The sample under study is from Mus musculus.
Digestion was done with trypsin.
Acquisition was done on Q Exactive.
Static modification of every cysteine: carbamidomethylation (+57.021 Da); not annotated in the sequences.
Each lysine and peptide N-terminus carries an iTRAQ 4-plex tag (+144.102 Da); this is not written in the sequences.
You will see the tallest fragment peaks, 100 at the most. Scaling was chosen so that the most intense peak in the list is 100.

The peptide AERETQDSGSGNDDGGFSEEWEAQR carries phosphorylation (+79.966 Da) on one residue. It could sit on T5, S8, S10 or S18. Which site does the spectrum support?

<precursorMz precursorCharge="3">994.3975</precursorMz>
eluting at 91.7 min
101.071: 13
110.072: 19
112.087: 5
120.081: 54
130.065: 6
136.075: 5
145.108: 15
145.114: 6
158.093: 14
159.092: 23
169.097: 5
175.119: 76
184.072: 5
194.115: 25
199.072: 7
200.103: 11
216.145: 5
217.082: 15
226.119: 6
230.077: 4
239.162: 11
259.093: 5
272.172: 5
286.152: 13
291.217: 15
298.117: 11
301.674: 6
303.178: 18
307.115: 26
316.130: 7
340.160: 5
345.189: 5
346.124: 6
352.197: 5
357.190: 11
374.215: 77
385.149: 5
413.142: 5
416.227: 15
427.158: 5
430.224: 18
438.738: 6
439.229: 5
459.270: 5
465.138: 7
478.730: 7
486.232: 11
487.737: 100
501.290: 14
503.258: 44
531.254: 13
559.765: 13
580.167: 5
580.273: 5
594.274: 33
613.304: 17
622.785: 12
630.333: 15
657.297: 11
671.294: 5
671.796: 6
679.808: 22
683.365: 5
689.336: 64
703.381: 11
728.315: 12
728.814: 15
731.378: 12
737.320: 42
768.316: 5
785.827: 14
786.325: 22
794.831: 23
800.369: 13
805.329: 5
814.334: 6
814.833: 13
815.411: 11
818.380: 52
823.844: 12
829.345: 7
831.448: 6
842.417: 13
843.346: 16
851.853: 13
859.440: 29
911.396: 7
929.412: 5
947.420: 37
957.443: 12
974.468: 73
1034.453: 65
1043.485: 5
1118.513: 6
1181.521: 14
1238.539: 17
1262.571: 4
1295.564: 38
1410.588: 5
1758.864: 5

The modification is placed on S10, which gives AERETQDSGS[Phospho]GNDDGGFSEEWEAQR. The ions b8++ at 531.254, b9++ at 559.765 and b9 at 1118.513 fit S10 and not S8. Supporting ion data: b7++ at 487.737, b6 at 859.440 and b7 at 974.468. Fit: S10, not T5. What is seen for y8 at 1034.453, y10 at 1238.539 and y11 at 1295.564 fits S10 and does not fit S18.

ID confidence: probable, 90%
Peak assignments: 101.071 = immonium Q | 112.087 = immonium R-NH3 | 120.081 = immonium F | 145.108 = tag ion | 158.093 = y1-NH3 | 159.092 = immonium W | 175.119 = y1 | 199.072 = internal SE-H2O | 200.103 = internal AQ | 216.145 = b1 | 217.082 = internal SE | 230.077 = internal ND | 259.093 = internal EE | 286.152 = y2-NH3 | 298.117 = internal EW-H2O | 303.178 = y2 | 316.130 = internal EW | 345.189 = b2 | 346.124 = internal SEE | 357.190 = y3-NH3 | 374.215 = y3 | 430.224 = b6++ | 478.730 = b7-H2O++ | 486.232 = y4-NH3 | 487.737 = b7++ | 501.290 = b3 | 503.258 = y4 | 531.254 = b8++ | 559.765 = b9++ | 594.274 = b10-H3PO4++ | 613.304 = b4-NH3 | 622.785 = b11-H3PO4++ | 630.333 = b4 | 679.808 = b12-H3PO4++ | 689.336 = y5 | 703.381 = a5 | 731.378 = b5 | 737.320 = b13-H3PO4++ | 794.831 = b14-H3PO4++ | 800.369 = y6-H2O | 818.380 = y6 | 831.448 = a6 | 842.417 = b6-NH3 | 851.853 = b16-H3PO4++ | 859.440 = b6 | 929.412 = y7-H2O | 947.420 = y7 | 957.443 = b7-NH3 | 974.468 = b7 | 1034.453 = y8 | 1043.485 = b8-H2O | 1118.513 = b9 | 1181.521 = y9 | 1238.539 = y10 | 1295.564 = y11 | 1410.588 = y12